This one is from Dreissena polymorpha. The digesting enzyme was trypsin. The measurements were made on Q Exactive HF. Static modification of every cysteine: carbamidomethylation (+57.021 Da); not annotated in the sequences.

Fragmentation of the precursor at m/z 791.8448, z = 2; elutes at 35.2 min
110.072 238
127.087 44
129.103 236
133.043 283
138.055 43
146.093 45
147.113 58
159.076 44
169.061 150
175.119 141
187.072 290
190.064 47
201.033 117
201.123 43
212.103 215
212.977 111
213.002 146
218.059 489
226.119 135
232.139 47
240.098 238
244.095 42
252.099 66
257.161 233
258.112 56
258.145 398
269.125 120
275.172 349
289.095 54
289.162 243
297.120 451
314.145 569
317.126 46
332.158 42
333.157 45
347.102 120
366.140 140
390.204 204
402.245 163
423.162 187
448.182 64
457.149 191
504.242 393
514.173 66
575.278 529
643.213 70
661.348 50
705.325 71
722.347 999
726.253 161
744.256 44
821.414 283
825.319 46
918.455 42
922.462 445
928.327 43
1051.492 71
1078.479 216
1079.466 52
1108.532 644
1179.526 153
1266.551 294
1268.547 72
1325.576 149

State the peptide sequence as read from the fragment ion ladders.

The precursor is at m/z 791.8448, its charge is 2+, and its neutral mass is 1581.675 Da.

The y ions, taken from the C-terminus, build up from water plus a proton (19.018):
y1 147.113: +128.095 = K
y2 275.172: +128.059 = Q
y3 390.204: +115.032 = D
y4 504.242: +114.038 = N
y5 575.278: +71.036 = A
y6 722.347: +147.069 = F
y7 821.414: +99.067 = V
y8 922.462: +101.048 = T
y 1108.532: +186.070 = tentatively W, or A + D, or E + G, order unknown
y 1268.547: +160.015 = C(+57.02)
y 1325.576: +57.029 = G
The whole peptide (MH+) lies 257.11 above the last y ion, matching tentatively A + W, or E + Q, order unknown

b ladder as read from the N-terminus, with a proton (1.007) as the base:
b 187.072: +186.065 = tentatively W, or A + D, or E + G, order unknown
b 258.112: +71.040 = A

What the steps support is <gap 186.065>AGC<gap 186.070>TVFANDQK; they leave the rest open.

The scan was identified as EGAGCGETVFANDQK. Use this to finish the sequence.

EG weighs 186.064, for the gap of 186.065.
GE weighs 186.064, for the gap of 186.070.
Total: 1581.673 Da calculated, 1581.675 Da from the precursor.

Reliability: 0.99
Marked peaks:
129.103	y1-H2O+
133.043	C(cam) immonium
147.113	y1+
159.076	a2+
169.061	b2-H2O+
187.072	b2+
201.123	internal TV
240.098	b3-H2O+
244.095	internal DQ
257.161	y2-H2O+
258.112	b3+
258.145	y2-NH3+
275.172	y2+
289.095	internal AGC
297.120	b4-H2O+
333.157	internal FAN
347.102	internal CGE
390.204	y3+
448.182	internal FAND
457.149	b5-H2O+
504.242	y4+
514.173	b6-H2O+
575.278	y5+
643.213	b7-H2O+
705.325	y6-NH3+
722.347	y6+
744.256	b8-H2O+
821.414	y7+
922.462	y8+
1108.532	y10+
1268.547	y11+
1325.576	y12+
Apparently also in the isolation window: GCVSTCQECVIGGR, charge 2, m/z 791.84; its peaks: y1+ 175.119, b2+ 218.059, y2+ 232.139, y3+ 289.162, b3+ 317.126, y4+ 402.245, y6+ 661.348, y9+ 1078.479, y10+ 1179.526, y11+ 1266.551